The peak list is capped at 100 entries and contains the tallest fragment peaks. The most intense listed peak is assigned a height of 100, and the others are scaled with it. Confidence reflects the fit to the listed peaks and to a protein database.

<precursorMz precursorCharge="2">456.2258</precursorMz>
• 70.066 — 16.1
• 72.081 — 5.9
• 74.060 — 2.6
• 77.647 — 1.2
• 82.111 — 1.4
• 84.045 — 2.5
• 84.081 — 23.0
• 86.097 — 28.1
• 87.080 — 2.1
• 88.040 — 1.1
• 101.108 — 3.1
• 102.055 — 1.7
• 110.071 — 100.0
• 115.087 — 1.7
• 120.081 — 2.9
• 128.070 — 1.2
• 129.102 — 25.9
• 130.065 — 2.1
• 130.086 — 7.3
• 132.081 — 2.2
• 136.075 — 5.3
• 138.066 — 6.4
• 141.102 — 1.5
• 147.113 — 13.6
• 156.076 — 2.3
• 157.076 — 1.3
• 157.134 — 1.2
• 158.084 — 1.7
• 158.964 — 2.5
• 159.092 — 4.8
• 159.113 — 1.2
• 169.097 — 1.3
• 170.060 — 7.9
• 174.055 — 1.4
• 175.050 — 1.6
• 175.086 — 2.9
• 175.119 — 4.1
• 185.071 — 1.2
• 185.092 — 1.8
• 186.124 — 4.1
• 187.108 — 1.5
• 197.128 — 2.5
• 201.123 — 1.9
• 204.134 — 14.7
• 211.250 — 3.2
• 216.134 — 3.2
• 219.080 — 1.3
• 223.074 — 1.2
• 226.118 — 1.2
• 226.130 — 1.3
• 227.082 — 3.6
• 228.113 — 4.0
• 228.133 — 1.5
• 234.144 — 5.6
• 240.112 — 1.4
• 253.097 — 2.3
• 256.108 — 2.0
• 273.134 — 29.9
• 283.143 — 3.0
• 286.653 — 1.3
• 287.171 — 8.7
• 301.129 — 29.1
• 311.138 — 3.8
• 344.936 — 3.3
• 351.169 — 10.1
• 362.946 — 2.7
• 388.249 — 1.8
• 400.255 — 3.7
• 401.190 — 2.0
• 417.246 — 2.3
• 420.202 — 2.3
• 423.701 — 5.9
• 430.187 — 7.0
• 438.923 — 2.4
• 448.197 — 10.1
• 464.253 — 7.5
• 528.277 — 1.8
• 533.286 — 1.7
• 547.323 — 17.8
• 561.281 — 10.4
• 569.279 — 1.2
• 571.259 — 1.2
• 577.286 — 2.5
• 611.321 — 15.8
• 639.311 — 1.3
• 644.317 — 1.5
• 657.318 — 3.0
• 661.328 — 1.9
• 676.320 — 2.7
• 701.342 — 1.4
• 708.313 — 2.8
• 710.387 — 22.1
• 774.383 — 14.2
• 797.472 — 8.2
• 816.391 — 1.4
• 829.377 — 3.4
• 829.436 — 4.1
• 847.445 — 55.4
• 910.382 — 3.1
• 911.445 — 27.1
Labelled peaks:
mz,ion
147.113,y1
204.134,y2
351.169,y3
464.253,y4
611.321,y5
774.383,y6
301.129,b2
448.197,b3
561.281,b4
708.313,b5
129.102,y1-18
130.086,y1-17
186.124,y2-18
187.108,y2-17
287.171,y3-64
400.255,y4-64
547.323,y5-64
710.387,y6-64
430.187,b3-18
644.317,b5-64
701.342,b6-64
273.134,a2
420.202,a3
533.286,a4
911.445,precursor
283.143,internal YF-28
311.138,internal YF
571.259,internal YFLM(ox)
84.081,immonium K-17
86.097,immonium L/I
101.108,immonium K
110.071,immonium H
120.081,immonium F
136.075,immonium Y
Proposed sequence: HYFLM(ox)GK
Confidence: confident
Modified residues: oxidation on M5; Share of listed intensity explained: 66%; Bond coverage: 6 of 6; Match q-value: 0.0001; Source protein: DUF1512 domain-containing protein (NVIE_007830, A0A060HP75); Species: Nitrososphaera viennensis; Neutral mass: 910.437 Da; Stretches of unproven order: none

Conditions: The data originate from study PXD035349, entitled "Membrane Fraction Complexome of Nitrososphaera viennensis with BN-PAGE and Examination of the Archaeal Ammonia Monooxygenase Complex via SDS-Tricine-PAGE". The sample derives from Nitrososphaera viennensis EN76. Sample conditions: strain: EN76; material: membrane fraction; medium: freshwater medium with ammonium chloride and pyruvate; setting: continuous bioreactor culture; extract: n-dodecyl-beta-D-maltoside solubilised membrane proteins, gel bands. Digestion enzyme: trypsin. Run on Q Exactive HF. The software merged each recognised isotope cluster into one peak at charge 1.